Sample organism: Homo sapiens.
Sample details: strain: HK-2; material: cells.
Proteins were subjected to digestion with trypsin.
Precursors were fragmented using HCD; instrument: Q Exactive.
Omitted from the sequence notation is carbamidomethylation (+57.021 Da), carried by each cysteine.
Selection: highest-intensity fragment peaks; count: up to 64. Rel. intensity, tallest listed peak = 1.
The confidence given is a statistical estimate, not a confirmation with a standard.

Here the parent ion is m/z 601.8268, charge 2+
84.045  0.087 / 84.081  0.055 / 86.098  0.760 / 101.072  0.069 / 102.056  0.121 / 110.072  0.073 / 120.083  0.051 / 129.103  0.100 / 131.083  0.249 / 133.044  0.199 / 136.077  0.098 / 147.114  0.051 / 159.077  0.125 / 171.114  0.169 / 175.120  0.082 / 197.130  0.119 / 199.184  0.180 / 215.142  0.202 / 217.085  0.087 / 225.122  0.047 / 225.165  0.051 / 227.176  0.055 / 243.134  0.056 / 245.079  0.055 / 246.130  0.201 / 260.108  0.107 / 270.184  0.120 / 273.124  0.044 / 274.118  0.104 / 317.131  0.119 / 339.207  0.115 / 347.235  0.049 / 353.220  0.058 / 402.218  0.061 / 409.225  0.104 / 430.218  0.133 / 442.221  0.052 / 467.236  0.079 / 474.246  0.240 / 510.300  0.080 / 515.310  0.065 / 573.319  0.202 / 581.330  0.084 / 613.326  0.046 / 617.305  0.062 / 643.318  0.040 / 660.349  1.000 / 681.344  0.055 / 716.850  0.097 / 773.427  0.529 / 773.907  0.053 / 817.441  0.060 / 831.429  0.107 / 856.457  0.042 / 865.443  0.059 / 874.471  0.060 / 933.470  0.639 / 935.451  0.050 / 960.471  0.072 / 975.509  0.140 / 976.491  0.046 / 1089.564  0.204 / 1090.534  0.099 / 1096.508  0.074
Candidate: IGVCISVANNR (possible) or LGVCISVANNR (possible)
Mass alone cannot separate the I and L versions.
Measured neutral mass: 1201.639 Da
Assigned peaks, assuming the first: 86.098: imm L/I, 133.044: imm C(cam), 171.114: b2, 175.120: y1, 260.108: internal VC, 270.184: b3, 317.131: internal GVC, 402.218: a4, 430.218: b4, 467.236: y8^2, 474.246: y4, 573.319: y5, 643.318: y6-NH3, 660.349: y6, 773.427: y7, 933.470: y8, 1089.564: y10